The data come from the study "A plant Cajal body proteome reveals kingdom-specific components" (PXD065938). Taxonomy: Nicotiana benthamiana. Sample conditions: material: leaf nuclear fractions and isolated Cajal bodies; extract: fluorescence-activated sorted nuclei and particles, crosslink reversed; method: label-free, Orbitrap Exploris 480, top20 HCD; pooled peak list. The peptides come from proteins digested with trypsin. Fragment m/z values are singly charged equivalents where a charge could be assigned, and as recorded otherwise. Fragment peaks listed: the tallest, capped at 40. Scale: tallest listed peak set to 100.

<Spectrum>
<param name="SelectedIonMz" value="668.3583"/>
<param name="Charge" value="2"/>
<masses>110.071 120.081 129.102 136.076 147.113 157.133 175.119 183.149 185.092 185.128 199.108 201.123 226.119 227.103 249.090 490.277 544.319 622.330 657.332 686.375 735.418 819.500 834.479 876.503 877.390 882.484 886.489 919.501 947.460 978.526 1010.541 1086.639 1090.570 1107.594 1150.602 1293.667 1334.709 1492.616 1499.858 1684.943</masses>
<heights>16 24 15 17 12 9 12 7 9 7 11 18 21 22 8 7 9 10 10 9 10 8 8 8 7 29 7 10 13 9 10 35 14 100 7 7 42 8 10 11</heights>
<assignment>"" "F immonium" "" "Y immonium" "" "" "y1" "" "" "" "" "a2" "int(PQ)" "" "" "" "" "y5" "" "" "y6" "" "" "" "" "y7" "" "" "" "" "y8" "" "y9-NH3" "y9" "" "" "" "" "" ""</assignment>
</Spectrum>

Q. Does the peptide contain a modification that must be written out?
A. The answer is no.

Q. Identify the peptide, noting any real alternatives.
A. DLPQFLQVGYR
Confidence in the match: near certain

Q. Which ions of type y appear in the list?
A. y1, y5, y6, y7, y8 and y9.

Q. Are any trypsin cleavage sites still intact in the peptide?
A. No missed sites.

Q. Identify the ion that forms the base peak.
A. The ion y9 gives the peak at m/z 1107.594; it corresponds to the last 9 residues (PQFLQVGYR), charge 1+.

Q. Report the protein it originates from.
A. Retinol dehydrogenase 12-like (LOC104229101, A0A1U7X0J5, Nicotiana sylvestris), residues 278 to 288 (not unique: other genes encoding it, 1).